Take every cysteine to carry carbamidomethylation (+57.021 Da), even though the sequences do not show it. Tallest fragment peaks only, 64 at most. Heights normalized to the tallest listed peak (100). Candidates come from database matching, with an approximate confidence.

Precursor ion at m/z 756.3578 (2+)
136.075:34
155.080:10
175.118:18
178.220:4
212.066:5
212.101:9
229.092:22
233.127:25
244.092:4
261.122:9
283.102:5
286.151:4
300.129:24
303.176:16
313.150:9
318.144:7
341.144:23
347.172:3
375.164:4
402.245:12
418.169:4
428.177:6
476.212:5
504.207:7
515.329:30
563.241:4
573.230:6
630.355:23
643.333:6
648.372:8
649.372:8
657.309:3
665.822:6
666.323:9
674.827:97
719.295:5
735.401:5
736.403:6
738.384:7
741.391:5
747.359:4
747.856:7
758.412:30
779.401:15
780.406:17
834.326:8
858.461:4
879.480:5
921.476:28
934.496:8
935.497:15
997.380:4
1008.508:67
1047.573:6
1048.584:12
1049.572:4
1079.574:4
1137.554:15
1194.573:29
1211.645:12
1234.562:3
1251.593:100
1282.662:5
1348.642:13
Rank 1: YPGGESYQDLVQR
Estimated probability: 99%
Mods: none; Theoretical neutral mass: 1510.7052 Da; Mass error: -2.8 ppm; Share of listed intensity explained: 73%; Bonds covered: 12 of 12; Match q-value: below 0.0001; Taxon: Homo sapiens
Fragment matches: y11 = 1251.593; y12²⁺ = 674.827; y8 = 1008.508; imm Y = 136.075; y6 = 758.412; y4 = 515.329; y10 = 1194.573; y7 = 921.476; a2 = 233.127; int PGGE = 341.144; y5 = 630.355; y1 = 175.118; y2 = 303.176; y9 = 1137.554; y12 = 1348.642; y3 = 402.245; int PG = 155.080; int PGG = 212.101; y12-H2O²⁺ isotope = 666.323; b2 = 261.122; b3 = 318.144; b5 = 504.207; b6-H2O = 573.230; y12-H2O²⁺ = 665.822; int PGGES = 428.177; a5 = 476.212; y6-NH3 = 741.391; y2-NH3 = 286.151; b9 = 997.380; b4 = 375.164; precursor-H2O²⁺ = 747.359; int QD = 244.092; a4 = 347.172; y11-NH3 = 1234.562
Likely interfering peptide: NNAYLAQSPQLYK (2+), giving b2 = 229.092; b3 = 300.129; y5 = 648.372; y6 = 735.401; y8 = 934.496; y9 = 1047.573

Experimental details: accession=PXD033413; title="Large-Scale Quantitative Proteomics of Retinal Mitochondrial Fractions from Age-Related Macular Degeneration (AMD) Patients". The material is from Homo sapiens. The sample: material: retinal pigment epithelium, organelle-enriched fraction; clinical group: early AMD (Minnesota Grading System stage 2). Enzyme: trypsin. Instrument = Orbitrap Fusion Lumos.